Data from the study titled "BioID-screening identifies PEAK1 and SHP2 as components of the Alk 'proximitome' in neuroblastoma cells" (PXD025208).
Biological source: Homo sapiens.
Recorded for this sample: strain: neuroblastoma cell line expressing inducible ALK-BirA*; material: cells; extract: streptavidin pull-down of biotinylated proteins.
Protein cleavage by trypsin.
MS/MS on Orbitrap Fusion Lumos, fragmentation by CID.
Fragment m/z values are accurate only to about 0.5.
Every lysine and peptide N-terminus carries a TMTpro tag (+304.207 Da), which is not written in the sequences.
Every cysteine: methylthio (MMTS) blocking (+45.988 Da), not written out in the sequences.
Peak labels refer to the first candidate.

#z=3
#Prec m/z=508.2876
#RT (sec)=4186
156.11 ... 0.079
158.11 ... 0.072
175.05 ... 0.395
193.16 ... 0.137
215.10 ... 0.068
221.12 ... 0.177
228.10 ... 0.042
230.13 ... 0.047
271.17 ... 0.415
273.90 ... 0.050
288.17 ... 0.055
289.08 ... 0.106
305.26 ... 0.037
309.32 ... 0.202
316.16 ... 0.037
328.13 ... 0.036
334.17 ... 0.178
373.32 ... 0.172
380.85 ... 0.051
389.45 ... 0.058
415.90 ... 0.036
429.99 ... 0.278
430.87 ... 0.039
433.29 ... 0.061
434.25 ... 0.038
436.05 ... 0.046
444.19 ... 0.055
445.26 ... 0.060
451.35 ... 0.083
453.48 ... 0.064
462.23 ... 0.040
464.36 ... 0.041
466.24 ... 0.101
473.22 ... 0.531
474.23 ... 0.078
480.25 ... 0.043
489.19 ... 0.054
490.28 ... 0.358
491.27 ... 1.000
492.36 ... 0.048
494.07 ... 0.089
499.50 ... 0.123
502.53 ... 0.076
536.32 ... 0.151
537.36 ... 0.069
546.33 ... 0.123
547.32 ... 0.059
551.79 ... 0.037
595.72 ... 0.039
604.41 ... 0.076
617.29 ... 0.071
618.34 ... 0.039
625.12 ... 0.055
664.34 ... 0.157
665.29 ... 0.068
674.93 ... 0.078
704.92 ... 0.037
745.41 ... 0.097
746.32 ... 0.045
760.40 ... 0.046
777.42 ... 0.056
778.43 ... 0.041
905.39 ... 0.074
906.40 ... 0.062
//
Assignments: [(175.05, "y1"), (536.32, "y4"), (489.19, "y8++"), (433.29, "b1"), (546.33, "b2"), (617.29, "b3"), (309.32, "b3++"), (745.41, "b4"), (373.32, "b4++"), (429.99, "b5++"), (494.07, "b6++"), (537.36, "y4 13C"), (547.32, "b2 13C"), (746.32, "b4 13C")]
Putative IDs:
1) QIAQLQ(+0.98)DFVR (moderate, 65%)
2) QIAQ(+0.98)LQDFVR (very low, 25%)
Protein: Syntaxin-5 (STX5, Q13190)
Species: Homo sapiens